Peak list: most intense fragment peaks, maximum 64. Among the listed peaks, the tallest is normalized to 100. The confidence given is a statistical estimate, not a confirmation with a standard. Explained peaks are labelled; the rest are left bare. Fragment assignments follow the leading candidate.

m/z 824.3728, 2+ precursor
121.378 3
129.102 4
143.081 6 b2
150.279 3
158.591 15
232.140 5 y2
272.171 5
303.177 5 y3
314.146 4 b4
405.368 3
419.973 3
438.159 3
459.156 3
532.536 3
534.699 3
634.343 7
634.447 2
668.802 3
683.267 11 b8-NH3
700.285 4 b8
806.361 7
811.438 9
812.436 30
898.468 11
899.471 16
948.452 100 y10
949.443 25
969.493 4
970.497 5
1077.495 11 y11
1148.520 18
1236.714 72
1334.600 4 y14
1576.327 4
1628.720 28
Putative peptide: AAGNGEAEPSGGPSYAGR
Est. probability: 90%
Calculated mass: 1646.7285 Da | Explained intensity: 34% | Bond coverage: 6 of 17 | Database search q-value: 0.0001 | Protein's organism: Homo sapiens | Residues whose order the peaks leave open: G3-N4, G5-A7, P9-Y15, G17-R18

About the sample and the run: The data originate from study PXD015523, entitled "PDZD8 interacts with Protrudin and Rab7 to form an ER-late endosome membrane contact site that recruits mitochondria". Sample from Homo sapiens. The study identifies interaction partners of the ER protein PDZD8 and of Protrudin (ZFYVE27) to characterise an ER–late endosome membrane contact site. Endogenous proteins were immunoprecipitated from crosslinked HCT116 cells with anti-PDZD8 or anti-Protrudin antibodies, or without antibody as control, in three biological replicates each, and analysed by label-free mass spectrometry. Sample details: strain: HCT116; material: cells; treatment: DSP crosslinking; extract: immunoprecipitation, on-bead tryptic digest. Peptides were produced with trypsin as the protease. Instrument = Q Exactive Plus. The peak lists were processed by MaxQuant, which moves fragments of known charge to their 1+ m/z.